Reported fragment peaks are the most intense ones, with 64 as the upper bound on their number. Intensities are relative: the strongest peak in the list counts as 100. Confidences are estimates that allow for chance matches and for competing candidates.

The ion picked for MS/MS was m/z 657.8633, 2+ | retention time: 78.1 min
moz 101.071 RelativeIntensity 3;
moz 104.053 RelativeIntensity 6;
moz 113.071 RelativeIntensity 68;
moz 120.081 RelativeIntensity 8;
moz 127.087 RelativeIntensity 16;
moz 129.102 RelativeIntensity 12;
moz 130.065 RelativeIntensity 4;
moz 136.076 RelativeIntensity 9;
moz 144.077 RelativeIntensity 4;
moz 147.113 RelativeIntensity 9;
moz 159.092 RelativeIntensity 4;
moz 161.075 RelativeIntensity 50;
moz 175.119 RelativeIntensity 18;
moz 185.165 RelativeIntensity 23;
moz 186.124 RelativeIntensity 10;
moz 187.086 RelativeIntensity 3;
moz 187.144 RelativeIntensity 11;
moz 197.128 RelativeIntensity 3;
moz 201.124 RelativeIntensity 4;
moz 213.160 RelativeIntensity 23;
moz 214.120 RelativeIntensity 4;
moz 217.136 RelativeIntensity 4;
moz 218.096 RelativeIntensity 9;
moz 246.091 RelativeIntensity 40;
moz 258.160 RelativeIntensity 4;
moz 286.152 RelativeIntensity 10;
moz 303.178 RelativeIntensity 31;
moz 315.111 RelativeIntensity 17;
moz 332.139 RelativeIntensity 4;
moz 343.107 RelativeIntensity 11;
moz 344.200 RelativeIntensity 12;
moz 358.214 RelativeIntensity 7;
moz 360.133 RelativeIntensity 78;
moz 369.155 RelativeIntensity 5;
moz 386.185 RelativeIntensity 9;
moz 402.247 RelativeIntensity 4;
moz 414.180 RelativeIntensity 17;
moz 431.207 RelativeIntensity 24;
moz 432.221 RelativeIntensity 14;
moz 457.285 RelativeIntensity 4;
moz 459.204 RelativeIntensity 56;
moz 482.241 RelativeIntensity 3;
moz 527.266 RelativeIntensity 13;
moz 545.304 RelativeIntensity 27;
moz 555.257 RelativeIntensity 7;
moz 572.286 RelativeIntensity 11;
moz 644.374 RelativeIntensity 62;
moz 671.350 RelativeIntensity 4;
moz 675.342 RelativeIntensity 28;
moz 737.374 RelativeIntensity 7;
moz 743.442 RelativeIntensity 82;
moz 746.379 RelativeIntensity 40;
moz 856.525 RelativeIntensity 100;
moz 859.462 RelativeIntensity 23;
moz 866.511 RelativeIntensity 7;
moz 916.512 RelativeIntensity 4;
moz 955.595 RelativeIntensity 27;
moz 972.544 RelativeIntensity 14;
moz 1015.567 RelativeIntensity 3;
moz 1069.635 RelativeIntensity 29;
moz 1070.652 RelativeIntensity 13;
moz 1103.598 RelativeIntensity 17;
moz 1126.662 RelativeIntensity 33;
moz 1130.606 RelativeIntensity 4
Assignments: {"101.071": "Imm-Q", "104.053": "Imm-M", "161.075": "a1", "175.119": "y1", "185.165": "internal-VL-CO", "186.124": "internal-NV-CO", "213.160": "internal-VL", "214.120": "internal-NV", "218.096": "a2", "246.091": "b2", "286.152": "y2-NH3", "303.178": "y2", "332.139": "a3", "343.107": "b3-NH3", "360.133": "b3", "431.207": "a4", "432.221": "y3", "459.204": "b4", "545.304": "y4", "555.257": "b5-NH3", "572.286": "b5", "644.374": "y5", "671.350": "b6", "743.442": "y6", "856.525": "y7", "955.595": "y8", "1069.635": "y9", "1126.662": "y10"}
Ranking: {"(+57.02)-MGNVLVVIEQR": "fair", "M(+57.02)GNVLVVIEQR": "speculative"}
Positional isomers that this scan does not fully resolve.
Source protein: Electron transfer flavoprotein subunit alpha (etfA3, Q18AQ5) | Protein's organism: Clostridioides difficile | Measured neutral mass: 1313.712 Da

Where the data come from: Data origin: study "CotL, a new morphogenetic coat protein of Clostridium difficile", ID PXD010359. Organism(s): Clostridioides difficile 630. The study characterises CotL, a spore coat protein of Clostridioides difficile needed for assembly of the spore coat and exosporium. Shotgun proteomics of purified spores was used to identify spore proteins. Only one run, from strain 630 spores, is deposited here. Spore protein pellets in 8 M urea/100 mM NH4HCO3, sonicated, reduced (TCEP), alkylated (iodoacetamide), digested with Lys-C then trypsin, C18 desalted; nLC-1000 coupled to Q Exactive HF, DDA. Sample details: strain: 630; material: spores; extract: total spore proteins, urea 8 M. Digestion of the proteins employed trypsin. Acquired on Q Exactive HF with HCD.